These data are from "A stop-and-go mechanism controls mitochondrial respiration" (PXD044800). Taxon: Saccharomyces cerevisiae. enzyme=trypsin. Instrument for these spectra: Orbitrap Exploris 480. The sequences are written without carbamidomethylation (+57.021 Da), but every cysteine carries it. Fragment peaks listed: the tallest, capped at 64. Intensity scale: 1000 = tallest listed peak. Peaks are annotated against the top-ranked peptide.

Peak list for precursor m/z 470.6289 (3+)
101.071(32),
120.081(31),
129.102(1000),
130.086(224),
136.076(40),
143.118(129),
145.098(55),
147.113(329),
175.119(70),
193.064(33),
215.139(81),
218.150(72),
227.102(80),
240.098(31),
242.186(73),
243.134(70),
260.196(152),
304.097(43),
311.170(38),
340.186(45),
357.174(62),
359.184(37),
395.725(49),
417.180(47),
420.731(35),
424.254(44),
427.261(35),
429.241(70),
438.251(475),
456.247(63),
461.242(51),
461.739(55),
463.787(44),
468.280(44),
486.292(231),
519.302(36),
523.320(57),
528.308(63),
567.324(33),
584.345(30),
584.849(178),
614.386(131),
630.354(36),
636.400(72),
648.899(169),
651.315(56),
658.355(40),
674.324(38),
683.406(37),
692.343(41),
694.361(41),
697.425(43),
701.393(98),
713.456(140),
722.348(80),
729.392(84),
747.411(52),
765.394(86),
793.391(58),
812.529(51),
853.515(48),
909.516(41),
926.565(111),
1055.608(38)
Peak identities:
* 129.102 = y(1)-H2O+
* 130.086 = y(1)-NH3+
* 147.113 = y(1)+
* 242.186 = b(2)+
* 260.196 = y(2)+
* 340.186 = int. PEI
* 357.174 = int. LEN
* 456.247 = int. LENV
* 463.787 = y(8)++
* 468.280 = y(4)-H2O+
* 486.292 = y(4)+
* 519.302 = y(9)-H2O++
* 528.308 = y(9)++
* 584.849 = y(10)++
* 614.386 = y(5)+
* 648.899 = y(11)++
* 697.425 = b(6)+
* 713.456 = y(6)+
* 812.529 = y(7)+
* 926.565 = y(8)+
* 1055.608 = y(9)+
ID: LKLENVVKPEIK
Reliability: 0.99
Other contenders: nothing close
Chemical formula: C65H116N16O18
Calculated monoisotopic mass: 1408.8654 Da
Mass error: -0.3 ppm
Species: Saccharomyces cerevisiae
Order not shown by the fragments: P9-E10